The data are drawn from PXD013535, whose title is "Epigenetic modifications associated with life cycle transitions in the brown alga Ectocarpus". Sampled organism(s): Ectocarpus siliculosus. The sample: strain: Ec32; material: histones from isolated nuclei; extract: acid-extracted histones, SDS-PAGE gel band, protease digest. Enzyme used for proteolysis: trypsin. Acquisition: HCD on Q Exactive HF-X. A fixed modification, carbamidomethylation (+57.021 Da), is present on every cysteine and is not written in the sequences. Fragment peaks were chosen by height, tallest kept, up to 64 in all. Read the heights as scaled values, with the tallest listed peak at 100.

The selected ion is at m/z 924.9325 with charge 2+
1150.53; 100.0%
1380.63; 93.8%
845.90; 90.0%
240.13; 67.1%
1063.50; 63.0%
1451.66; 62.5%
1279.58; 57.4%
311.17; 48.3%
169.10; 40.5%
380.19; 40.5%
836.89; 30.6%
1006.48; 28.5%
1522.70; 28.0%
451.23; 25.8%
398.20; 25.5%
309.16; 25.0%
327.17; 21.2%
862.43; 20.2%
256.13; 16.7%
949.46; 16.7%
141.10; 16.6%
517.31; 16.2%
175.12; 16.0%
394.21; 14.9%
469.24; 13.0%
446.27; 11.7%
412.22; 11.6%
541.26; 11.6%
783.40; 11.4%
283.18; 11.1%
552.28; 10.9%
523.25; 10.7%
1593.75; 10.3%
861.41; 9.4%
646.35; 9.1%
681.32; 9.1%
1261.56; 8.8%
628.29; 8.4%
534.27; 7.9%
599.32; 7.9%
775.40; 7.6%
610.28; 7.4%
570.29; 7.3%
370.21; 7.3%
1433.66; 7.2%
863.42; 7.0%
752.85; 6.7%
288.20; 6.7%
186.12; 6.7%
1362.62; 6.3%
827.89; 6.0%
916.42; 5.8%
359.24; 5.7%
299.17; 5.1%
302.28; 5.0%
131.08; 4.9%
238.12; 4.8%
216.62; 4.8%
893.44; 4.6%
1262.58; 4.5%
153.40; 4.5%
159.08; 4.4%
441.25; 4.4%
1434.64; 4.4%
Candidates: {"SAPAAATESGGSSEEASALR": "99%"}
Mods: none; Calculated mass: 1847.8497 Da; Intensity explained: 90%; Backbone bonds with an ion: 18 of 19; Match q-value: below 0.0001; Protein: Myosin D (Esi_0009_0126, D8LTS1); Protein positions: 1136-1155; Order not shown by the fragments: S1-A2
Annotation: 1150.53 = y12 | 1380.63 = y14 | 845.90 = y18(2+) | 240.13 = int(APA) | 1063.50 = y11 | 1451.66 = y15 | 1279.58 = y13 | 311.17 = int(APAA) | 169.10 = int(AP) | 380.19 = b5-H2O | 836.89 = y18-H2O(2+) | 1006.48 = y10 | 1522.70 = y16 | 451.23 = b6-H2O | 398.20 = b5 | 309.16 = b4-H2O | 327.17 = b4 | 862.43 = y8 | 256.13 = b3 | 949.46 = y9 | 141.10 = int(AP-CO) | 517.31 = y5 | 175.12 = y1 | 469.24 = b6 | 446.27 = y4 | 412.22 = int(PAAAT) | 541.26 = int(PAAATE) | 552.28 = b7-H2O | 523.25 = y11-H2O(2+) | 1593.75 = y17 | 646.35 = y6 | 681.32 = b8-H2O | 1261.56 = y13-H2O | 775.40 = y7 | 570.29 = b7 | 370.21 = a5 | 1433.66 = y15-H2O | 752.85 = y16-H2O(2+) | 288.20 = y2 | 1362.62 = y14-H2O | 916.42 = precursor-NH3(2+) | 359.24 = y3 | 299.17 = a4 | 131.08 = a2 | 238.12 = b3-H2O | 159.08 = b2 | 441.25 = a6 | 1434.64 = y15-NH3